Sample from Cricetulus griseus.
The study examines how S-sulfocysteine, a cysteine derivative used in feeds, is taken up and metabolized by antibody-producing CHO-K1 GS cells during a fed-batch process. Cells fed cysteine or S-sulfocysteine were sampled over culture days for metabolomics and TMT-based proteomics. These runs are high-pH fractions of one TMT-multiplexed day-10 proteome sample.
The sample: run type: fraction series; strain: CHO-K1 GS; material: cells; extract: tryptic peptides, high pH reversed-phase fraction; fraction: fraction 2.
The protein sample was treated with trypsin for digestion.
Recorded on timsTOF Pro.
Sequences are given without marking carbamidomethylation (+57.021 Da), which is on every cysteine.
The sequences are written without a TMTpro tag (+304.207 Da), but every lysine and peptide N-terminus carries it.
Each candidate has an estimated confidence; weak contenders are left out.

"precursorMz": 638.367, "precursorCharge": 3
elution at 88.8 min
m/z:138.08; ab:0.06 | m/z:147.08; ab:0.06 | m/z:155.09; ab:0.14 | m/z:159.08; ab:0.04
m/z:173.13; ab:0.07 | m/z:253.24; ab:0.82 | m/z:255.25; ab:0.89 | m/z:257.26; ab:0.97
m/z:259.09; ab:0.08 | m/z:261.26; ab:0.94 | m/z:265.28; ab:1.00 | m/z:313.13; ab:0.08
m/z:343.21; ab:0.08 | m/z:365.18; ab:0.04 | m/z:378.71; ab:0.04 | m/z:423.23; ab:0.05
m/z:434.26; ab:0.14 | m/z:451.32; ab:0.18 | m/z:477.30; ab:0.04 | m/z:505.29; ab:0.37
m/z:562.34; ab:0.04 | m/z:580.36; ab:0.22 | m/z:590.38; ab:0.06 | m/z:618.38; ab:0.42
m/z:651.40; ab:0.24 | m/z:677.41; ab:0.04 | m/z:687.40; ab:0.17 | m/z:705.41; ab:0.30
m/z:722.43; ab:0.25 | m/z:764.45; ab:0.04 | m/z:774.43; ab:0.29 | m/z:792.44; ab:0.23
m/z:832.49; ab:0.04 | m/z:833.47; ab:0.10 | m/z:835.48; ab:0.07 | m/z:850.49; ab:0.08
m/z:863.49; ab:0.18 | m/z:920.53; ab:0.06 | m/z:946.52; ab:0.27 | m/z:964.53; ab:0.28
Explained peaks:
451.32  y1
580.36  y2
651.40  y3
722.43  y4
850.49  y5
434.26  b1
505.29  b2
618.38  b3
705.41  b4
792.44  b5
863.49  b6
964.53  b7
832.49  y5-H2O
833.47  y5-NH3
687.40  b4-H2O
774.43  b5-H2O
946.52  b7-H2O
477.30  a2
590.38  a3
764.45  a5
835.48  a6
Best match: EALSSATVQAAEK - 0.99
Bond coverage: 12 of 12; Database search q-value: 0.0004; Stretches of unproven order: none